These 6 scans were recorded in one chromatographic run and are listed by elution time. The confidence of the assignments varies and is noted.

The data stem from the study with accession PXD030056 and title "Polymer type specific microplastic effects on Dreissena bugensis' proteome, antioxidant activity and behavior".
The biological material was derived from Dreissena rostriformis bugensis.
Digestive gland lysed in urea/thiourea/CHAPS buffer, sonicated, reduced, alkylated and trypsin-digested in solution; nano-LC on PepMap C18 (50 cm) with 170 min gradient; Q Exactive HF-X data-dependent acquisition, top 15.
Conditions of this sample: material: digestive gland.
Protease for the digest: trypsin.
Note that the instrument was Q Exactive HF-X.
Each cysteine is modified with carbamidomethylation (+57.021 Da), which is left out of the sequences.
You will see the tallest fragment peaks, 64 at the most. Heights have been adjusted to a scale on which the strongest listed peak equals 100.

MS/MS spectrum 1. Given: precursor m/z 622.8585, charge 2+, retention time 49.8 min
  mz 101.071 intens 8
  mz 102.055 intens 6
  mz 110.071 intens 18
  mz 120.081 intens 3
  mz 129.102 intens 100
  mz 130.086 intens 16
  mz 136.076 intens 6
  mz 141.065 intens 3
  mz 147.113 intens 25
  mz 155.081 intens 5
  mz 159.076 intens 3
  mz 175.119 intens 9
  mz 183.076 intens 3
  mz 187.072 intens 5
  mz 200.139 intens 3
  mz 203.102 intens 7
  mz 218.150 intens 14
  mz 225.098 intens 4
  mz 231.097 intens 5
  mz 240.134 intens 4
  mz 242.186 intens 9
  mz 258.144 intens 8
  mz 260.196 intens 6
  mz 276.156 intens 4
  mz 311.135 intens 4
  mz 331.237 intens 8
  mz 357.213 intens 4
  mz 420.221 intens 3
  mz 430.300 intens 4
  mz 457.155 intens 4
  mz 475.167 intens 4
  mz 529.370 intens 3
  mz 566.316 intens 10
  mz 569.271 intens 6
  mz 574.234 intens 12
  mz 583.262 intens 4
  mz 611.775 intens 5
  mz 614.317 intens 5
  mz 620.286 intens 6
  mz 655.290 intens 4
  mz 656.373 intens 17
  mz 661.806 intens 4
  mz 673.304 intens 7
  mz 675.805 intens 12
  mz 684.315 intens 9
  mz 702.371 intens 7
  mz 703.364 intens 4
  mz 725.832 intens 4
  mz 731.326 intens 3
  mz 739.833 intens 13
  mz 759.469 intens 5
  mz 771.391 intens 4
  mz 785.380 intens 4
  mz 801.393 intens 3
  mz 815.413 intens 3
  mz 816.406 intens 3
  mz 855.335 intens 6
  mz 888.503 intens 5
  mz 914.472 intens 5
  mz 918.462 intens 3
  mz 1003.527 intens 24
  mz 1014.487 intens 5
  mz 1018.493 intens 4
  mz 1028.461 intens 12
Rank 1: LKDESE(+14.02)VVIAK
Reliability: 75%
Other possibilities: LKDE(+14.02)SEVVIAK (prob. 10%)
The peaks do not settle the modification site.
Neutral mass: 1243.702 Da
Peaks accounted for, taking the likeliest candidate:
102.055 imm E
129.102 y1-H2O
130.086 y1-NH3
147.113 y1
200.139 y2-H2O
218.150 y2
242.186 b2
331.237 y3
357.213 b3
430.300 y4
475.167 int. DESE(+14.02)
529.370 y5
566.316 y10²⁺
815.413 b7
888.503 y8
1003.527 y9

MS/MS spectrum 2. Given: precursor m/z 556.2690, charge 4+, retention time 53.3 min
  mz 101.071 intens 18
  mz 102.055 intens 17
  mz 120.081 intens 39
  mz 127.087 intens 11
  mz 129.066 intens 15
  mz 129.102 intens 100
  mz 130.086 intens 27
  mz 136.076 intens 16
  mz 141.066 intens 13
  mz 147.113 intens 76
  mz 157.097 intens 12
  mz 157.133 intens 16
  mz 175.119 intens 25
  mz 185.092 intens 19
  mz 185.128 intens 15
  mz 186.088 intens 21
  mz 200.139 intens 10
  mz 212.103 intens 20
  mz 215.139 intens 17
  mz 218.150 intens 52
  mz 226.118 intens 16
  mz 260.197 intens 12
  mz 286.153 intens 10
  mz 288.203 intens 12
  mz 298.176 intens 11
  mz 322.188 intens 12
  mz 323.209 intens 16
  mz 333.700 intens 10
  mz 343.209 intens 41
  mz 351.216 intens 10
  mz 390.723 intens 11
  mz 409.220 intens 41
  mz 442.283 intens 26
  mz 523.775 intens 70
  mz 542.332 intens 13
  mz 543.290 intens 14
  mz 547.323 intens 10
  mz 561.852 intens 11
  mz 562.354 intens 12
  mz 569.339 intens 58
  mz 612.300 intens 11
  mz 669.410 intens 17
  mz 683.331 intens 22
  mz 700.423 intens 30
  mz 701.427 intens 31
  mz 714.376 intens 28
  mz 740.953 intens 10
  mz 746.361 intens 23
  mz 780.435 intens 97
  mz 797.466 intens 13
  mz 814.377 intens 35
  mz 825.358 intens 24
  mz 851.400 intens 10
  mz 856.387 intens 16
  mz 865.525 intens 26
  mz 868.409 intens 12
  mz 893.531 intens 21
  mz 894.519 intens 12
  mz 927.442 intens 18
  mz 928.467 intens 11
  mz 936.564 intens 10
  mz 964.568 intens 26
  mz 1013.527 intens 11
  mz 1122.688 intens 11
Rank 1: (+43.01)-AAGAPAGGDKKAEAGAGGGEFSFR
Reliability: 35%
Other possibilities: nothing close
Neutral mass: 2221.047 Da
Peaks accounted for:
102.055 imm E
120.081 imm F
175.119 y1
186.088 b2
322.188 y2
409.220 y3

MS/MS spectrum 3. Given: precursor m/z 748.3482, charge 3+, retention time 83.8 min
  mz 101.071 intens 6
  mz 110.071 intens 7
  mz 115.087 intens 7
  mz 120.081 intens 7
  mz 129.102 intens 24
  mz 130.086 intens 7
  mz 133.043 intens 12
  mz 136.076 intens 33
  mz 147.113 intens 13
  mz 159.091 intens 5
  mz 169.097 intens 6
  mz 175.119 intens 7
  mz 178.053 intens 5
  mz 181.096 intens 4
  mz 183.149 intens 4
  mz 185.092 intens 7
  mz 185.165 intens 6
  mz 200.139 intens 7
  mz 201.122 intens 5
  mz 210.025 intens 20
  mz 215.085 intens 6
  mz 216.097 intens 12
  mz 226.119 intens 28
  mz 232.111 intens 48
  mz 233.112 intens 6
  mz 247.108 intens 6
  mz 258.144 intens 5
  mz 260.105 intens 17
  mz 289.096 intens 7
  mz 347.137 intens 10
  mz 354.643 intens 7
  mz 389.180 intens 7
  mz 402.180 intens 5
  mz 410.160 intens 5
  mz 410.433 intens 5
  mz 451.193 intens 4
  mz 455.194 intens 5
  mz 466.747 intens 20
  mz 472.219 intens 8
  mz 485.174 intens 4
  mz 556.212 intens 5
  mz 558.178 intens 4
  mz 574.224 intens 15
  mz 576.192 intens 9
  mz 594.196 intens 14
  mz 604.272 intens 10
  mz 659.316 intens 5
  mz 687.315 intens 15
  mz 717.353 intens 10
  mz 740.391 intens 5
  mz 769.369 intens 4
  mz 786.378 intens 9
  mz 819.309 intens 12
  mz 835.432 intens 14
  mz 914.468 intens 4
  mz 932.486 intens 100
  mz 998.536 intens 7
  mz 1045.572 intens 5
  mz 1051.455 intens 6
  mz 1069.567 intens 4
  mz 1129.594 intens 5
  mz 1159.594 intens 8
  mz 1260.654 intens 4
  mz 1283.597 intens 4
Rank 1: CVSSCPQYTNIPSTCQIVK via the M+1 peak
Reliability: 99%
Other possibilities: nothing close
Backbone bonds with an ion: 10 of 18; Neutral mass: 2242.023 Da (M+1 peak)
Peaks accounted for:
101.071 imm Q
129.102 y1-H2O
130.086 y1-NH3
133.043 a1
136.076 imm Y
147.113 y1
185.092 int. PS
216.097 int. TN
226.119 int. PQ
232.111 a2
260.105 b2
289.096 int. CQ
347.137 b3
389.180 int. PQY
402.180 int. CQI
466.747 y8²⁺
574.224 int. PSTCQ
576.192 b5-H2O
594.196 b5
604.272 int. PQYTN
687.315 int. PSTCQI
717.353 int. PQYTNI
819.309 b7
835.432 y7
914.468 y8-H2O
932.486 y8
1045.572 y9
1159.594 y10
1260.654 y11

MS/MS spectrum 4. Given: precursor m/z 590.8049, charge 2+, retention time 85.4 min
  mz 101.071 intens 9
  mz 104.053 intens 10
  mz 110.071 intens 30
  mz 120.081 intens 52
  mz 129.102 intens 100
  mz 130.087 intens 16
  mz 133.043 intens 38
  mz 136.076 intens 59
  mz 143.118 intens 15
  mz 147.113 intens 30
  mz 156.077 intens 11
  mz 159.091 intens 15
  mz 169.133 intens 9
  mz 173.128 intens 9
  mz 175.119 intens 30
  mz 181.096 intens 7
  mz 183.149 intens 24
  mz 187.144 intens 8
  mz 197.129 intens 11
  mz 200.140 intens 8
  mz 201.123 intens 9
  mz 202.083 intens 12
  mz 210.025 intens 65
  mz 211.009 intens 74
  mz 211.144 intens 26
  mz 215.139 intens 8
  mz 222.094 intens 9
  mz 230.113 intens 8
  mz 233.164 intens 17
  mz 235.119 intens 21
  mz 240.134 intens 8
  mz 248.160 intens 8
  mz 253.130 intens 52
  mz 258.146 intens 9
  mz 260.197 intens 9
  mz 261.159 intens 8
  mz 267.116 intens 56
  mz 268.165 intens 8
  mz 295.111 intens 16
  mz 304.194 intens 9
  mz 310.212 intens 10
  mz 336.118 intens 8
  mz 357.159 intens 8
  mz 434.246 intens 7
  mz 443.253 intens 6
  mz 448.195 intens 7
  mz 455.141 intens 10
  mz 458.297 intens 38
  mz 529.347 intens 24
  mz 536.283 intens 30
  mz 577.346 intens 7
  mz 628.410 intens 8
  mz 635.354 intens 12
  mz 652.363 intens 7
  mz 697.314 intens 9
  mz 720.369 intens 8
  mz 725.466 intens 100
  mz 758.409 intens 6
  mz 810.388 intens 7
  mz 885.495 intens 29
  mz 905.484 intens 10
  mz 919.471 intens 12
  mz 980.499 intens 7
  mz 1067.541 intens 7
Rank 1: MYCPVAIVAR via the M+1 peak
Reliability: 99%
Other possibilities: nothing close
Backbone bonds with an ion: 5 of 9; Neutral mass: 1179.595 Da (M+1 peak)
Peaks accounted for:
104.053 imm M
133.043 imm C(cam)
136.076 imm Y
175.119 y1
267.116 a2
268.165 int. PVA
295.111 b2
357.159 int. CPV
443.253 y8²⁺
455.141 b3
529.347 y5
628.410 y6
725.466 y7
885.495 y8

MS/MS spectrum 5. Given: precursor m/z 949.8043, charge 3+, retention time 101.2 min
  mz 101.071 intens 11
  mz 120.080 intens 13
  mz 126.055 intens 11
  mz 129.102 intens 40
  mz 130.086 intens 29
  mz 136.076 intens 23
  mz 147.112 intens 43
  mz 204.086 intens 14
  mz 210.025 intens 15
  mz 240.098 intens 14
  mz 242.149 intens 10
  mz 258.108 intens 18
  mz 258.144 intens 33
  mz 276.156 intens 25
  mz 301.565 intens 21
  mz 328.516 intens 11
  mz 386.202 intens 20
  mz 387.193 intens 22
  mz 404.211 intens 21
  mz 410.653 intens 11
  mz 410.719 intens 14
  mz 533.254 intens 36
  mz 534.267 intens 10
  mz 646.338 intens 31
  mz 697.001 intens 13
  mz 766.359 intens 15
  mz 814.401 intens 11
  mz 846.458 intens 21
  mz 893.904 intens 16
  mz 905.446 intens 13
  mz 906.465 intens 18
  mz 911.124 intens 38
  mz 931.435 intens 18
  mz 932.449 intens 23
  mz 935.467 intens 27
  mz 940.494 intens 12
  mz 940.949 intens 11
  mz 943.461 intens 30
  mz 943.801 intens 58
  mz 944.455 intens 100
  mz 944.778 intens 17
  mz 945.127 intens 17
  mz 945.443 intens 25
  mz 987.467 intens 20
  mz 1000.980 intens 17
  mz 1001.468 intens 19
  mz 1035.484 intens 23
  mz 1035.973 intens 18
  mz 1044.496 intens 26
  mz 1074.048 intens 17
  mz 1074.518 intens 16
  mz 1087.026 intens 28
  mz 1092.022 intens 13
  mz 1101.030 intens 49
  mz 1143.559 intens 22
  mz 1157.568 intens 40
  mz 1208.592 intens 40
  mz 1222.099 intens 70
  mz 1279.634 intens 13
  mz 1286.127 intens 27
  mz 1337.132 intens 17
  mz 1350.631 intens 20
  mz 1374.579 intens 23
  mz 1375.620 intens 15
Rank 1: DRDNSLLMAENDRQQTISLLEQEK via the M+1 peak
Reliability: 90%
Other possibilities: nothing close
Backbone bonds with an ion: 12 of 23; Neutral mass: 2846.391 Da (M+1 peak)
Peaks accounted for:
101.071 imm Q
129.102 y1-H2O
130.086 y1-NH3
147.112 y1
240.098 int. EQ-H2O
258.108 int. EQ
258.144 y2-H2O
276.156 y2
386.202 y3-H2O
387.193 y3-NH3
404.211 y3
533.254 y4
646.338 y5
814.401 b7
846.458 y7
893.904 b15²⁺
911.124 y23³⁺
943.461 parent-H2O³⁺
943.801 parent-NH3³⁺
945.443 b8
1000.980 b17²⁺
1035.484 b18-H2O²⁺
1035.973 b18-NH3²⁺
1044.496 b18²⁺
1092.022 b19-H2O²⁺
1101.030 b19²⁺
1157.568 b20²⁺
1222.099 b21²⁺
1279.634 y22-NH3²⁺
1286.127 b22²⁺
1350.631 b23²⁺
1374.579 b12

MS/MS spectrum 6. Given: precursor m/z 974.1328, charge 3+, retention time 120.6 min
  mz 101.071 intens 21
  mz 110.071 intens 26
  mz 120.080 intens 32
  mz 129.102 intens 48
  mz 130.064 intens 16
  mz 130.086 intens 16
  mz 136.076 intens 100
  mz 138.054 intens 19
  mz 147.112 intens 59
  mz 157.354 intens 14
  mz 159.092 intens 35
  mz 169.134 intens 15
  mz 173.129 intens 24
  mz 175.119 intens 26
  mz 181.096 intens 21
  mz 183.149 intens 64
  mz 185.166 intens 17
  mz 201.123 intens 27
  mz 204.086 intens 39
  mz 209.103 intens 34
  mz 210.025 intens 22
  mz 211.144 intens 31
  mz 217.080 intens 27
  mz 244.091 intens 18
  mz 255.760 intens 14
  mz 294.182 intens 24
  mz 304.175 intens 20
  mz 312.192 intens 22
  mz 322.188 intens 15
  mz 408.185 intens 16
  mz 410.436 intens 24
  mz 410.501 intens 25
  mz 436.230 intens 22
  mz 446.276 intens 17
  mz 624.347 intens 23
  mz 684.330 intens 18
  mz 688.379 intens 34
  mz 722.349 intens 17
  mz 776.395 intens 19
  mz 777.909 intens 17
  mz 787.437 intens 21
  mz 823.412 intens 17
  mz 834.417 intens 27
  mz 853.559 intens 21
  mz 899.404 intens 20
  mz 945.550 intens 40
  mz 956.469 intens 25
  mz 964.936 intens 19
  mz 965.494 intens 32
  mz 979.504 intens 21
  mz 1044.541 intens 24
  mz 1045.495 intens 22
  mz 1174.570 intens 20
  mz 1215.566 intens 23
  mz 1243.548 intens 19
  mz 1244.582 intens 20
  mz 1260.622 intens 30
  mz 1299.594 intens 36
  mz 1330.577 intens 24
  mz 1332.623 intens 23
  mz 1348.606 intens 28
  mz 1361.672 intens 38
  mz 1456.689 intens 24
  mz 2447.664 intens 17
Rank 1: ANIHIM(+15.99)SDFSESPITSEEQVNQWLK via the M+1 peak
Reliability: 90%
Other possibilities: nothing close
Backbone bonds with an ion: 8 of 24; Neutral mass: 2919.377 Da (M+1 peak)
Peaks accounted for:
101.071 imm Q
110.071 imm H
120.080 imm F
129.102 y1-H2O
130.086 y1-NH3
147.112 y1
159.092 imm W
294.182 int. PIT-H2O
312.192 int. PIT
436.230 b4
446.276 y3
688.379 y5
787.437 y6
1044.541 y8
1243.548 b11-H2O
1260.622 y10
1361.672 y11